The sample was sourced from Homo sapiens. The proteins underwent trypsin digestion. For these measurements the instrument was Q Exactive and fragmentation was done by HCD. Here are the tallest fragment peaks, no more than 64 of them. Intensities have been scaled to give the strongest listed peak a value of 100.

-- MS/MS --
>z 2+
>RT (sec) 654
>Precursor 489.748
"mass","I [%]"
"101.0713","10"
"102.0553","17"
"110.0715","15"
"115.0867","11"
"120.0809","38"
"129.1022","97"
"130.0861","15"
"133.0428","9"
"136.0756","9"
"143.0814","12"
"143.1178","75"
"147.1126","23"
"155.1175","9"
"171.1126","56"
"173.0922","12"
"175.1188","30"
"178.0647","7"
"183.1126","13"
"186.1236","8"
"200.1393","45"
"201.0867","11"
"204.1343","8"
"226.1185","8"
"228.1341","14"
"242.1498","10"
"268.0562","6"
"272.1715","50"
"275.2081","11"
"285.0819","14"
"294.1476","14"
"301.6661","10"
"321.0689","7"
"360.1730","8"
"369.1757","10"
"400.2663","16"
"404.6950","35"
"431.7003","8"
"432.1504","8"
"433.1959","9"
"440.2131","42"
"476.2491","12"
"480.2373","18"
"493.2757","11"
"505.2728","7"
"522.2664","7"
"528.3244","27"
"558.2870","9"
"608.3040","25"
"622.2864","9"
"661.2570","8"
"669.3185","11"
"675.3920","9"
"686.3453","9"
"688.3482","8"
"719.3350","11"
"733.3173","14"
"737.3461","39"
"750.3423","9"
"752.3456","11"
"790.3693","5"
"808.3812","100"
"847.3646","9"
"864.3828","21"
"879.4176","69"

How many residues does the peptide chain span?
8 residues long.

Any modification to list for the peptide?
Yes, dioxidation on W6.

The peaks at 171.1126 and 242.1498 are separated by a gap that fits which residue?
The step is 71.0372; alanine (A) has residue mass 71.0371 and matches it.

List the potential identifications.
{"VAAEDW[Dioxidation]KK": "strong"}

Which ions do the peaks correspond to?
808.3812: y(6), 129.1022: y(1)-H2O, 143.1178: a(2), 879.4176: y(7), 171.1126: b(2), 440.2131: y(7)²⁺, 737.3461: y(5), 404.6950: y(6)²⁺, 608.3040: y(4), 147.1126: y(1), 102.0553: imm E, 130.0861: y(1)-NH3, 476.2491: y(3)-NH3, 143.0814: int AA, 173.0922: int AE-CO, 201.0867: int AE, 115.0867: int AA-CO, 493.2757: y(3), 719.3350: y(5)-H2O, 275.2081: y(2), 242.1498: b(3), 369.1757: y(5)²⁺, 431.7003: y(7)-NH3²⁺, 360.1730: y(5)-H2O²⁺, 790.3693: y(6)-H2O